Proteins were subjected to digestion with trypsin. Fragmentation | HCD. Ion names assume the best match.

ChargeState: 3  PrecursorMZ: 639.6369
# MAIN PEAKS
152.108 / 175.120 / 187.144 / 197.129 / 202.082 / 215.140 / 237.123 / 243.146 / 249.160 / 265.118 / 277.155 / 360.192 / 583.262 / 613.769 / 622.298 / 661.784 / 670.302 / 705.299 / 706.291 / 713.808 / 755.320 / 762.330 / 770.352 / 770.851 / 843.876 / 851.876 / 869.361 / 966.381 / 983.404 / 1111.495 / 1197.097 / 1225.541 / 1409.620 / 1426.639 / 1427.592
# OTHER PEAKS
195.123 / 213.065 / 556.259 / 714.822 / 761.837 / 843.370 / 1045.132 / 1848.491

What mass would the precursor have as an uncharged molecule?
A neutral mass of 1915.889 Da follows from (m/z − 1.00728) × 3.

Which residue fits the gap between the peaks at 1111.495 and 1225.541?
The difference is 114.046, which corresponds to asparagine (N), residue mass 114.043.

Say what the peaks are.
y1 +R: 175.120
y4 +NYM: 583.262
y6 +GD: 755.320
y7 +N: 869.361
y8 +N: 983.404
y9 +K: 1111.495
y9^2: 556.259
y10 +N: 1225.541
y11^2 +N: 670.302
y12 +S: 1426.639
y12^2: 713.808
y13^2 +I: 770.352
y14^2 +Y: 851.876
b2 +LT: 215.140
y8-17: 966.381
y11-17^2: 661.784
y12-17^2: 705.299
y13-17^2: 761.837
y14-17^2: 843.370
b2-18: 197.129
b3-18: 360.192
a2: 187.144
internal SN: 202.082
internal TY-28: 237.123
internal NK: 243.146
internal YI-28: 249.160
internal TY: 265.118
internal YI: 277.155
y13^2 13C: 770.851
y14-17^2 13C: 843.876

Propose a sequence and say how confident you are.
LTYISNNKNNGDNYMR
Match probability: 0.99

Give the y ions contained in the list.
y1, y4, y6, y7, y8, y9, y10, y11, y12, y13 and y14.

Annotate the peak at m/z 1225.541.
The ion y10 gives the peak at m/z 1225.541; it corresponds to the last 10 residues (NKNNGDNYMR), charge 1+.